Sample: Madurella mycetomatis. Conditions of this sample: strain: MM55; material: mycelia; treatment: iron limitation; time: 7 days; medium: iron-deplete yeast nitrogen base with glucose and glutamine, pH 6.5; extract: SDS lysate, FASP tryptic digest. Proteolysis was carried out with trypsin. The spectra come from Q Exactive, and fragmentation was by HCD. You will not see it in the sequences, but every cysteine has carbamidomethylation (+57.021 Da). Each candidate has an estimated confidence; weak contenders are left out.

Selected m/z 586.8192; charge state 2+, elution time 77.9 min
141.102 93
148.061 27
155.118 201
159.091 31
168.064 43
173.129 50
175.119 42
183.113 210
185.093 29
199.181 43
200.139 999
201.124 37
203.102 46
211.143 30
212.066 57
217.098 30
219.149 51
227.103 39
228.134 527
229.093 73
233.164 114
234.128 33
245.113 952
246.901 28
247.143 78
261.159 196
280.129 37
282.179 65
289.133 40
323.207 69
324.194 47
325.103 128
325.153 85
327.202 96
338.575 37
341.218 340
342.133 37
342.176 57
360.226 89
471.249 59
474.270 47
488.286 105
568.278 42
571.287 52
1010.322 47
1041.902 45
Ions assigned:
y1 +E	148.061
y2 +P	245.113
b2 +NI	228.134
b3 +L	341.218
b4 +F	488.286
y2-H2O	227.103
y3-NH3	342.133
y5-H2O	568.278
b3-H2O	323.207
b3-NH3	324.194
a2	200.139
internal FV-CO	219.149
internal NN	229.093
internal LF-CO	233.164
internal FV	247.143
internal LF	261.159
internal VIN	327.202
internal INN	342.176
internal LFV	360.226
internal FVIN	474.270
Plausible peptides:
* NILFVINNPE, very high
Modifications: none
Precursor mass error: +0.1 ppm
Bond coverage: 5 of 9
Organism: Madurella mycetomatis
Precursor neutral mass: 1171.624 Da